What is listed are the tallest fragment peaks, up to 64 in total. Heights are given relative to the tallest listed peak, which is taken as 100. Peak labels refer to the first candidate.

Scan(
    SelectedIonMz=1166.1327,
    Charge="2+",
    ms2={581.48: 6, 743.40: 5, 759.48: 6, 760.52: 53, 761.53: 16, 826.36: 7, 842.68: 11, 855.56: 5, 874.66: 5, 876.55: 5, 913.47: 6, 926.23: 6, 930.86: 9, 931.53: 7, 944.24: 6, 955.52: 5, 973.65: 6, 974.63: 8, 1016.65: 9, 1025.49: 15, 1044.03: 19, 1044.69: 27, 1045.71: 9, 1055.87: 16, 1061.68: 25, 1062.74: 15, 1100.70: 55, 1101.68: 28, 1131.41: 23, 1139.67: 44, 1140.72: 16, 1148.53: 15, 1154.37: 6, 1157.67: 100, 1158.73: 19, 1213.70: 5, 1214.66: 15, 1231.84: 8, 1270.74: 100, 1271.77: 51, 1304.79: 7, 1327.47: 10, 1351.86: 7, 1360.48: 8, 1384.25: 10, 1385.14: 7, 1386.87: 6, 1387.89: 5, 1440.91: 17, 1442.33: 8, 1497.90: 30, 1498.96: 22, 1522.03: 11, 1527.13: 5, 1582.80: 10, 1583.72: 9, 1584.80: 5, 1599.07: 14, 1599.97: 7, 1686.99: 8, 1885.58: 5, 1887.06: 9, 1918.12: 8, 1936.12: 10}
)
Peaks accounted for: 760.52 -> y6 | 1100.70 -> y9 +PQD | 1270.74 -> y11 +LG | 1440.91 -> y13 +GI | 1497.90 -> y14 +G | 1599.07 -> y15 +T | 1887.06 -> y18 +SNS | 944.24 -> y18^2 | 1061.68 -> b11 | 1231.84 -> b13 +LG | 1139.67 -> y10-18 | 931.53 -> b10-17 | 1044.69 -> b11-17 | 1213.70 -> b13-18 | 1214.66 -> b13-17 | 1918.12 -> b19-17 | 761.53 -> y6 13C | 1045.71 -> b11-17 13C | 1062.74 -> b11 13C | 1101.68 -> y9 13C | 1140.72 -> y10-18 13C | 1271.77 -> y11 13C | 1498.96 -> y14 13C | 1599.97 -> y15 13C
Peptide: LAFISNSTGGILGPQDSYLLVR[+10.0083] (confidence 90%)
Modified residues: a heavy SILAC label on R22; Molecular formula: C99[13C]6H169N23[15N]4O32; Theoretical neutral mass: 2330.2510 Da; Explained intensity: 57%; Bonds covered: 7 of 21; Protein match: Cystathionine gamma-synthase (metB, A0A0H3K724); Protein positions: 220-241; Taxon: Staphylococcus aureus; Order not shown by the fragments: L1-I4, S5-S7, G10-I11, L12-G13, P14-D16, S17-R22

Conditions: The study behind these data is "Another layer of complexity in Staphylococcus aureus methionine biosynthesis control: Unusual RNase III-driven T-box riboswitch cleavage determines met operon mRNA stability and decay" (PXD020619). This one is from Staphylococcus aureus subsp. aureus str. Newman. Sample details: strain: Newman; material: cells; medium: chemically defined medium without methionine; treatment: methionine addition after methionine deprivation; dose: 10 mM methionine. Enzymatic digestion was performed using trypsin. Fragments were measured at unit resolution, so match them within 0.5 m/z.